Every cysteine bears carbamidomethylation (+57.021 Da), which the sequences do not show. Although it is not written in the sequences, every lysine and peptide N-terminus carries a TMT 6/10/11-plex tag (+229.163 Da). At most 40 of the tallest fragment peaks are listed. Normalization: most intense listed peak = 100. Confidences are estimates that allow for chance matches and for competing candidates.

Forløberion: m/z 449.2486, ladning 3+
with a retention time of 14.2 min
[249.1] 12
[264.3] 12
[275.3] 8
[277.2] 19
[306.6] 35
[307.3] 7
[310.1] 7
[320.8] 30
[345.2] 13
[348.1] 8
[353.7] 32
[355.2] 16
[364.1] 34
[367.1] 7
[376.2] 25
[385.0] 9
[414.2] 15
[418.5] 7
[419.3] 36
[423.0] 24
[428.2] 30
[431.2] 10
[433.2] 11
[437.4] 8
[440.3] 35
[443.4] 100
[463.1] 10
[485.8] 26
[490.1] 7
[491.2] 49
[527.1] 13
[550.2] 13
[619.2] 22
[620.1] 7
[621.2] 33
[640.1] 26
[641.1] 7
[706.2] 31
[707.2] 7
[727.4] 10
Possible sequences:
* HCISQDK | 99%
Monoisotopic mass: 1344.7226 Da | Intensity explained: 66% | Bonds covered: 6 of 6 | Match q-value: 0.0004 | Stretches of unproven order: none
Fragment ions: precursor-18^3 (443.4), y2 (491.2), b5-18^2 (419.3), b4^2 (364.1), y4^2 (353.7), y4 (706.2), b3^2 (320.8), b5^2 (428.2), b3 (640.1), b6^2 (485.8), y1 (376.2), y3 (619.2), b4-18^2 (355.2), b2 (527.1), b2^2 (264.3), b4 (727.4), b1 (367.1), y4+i (707.2), b3+i (641.1), y3+i (620.1), y6^2 (490.1), y3^2 (310.1)

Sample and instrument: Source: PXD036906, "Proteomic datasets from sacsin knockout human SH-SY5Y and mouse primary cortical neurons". Source species: Mus musculus. Digested with trypsin. MS2 fragmentation method: CID. Fragment masses are of low resolution, good to about 0.5 m/z.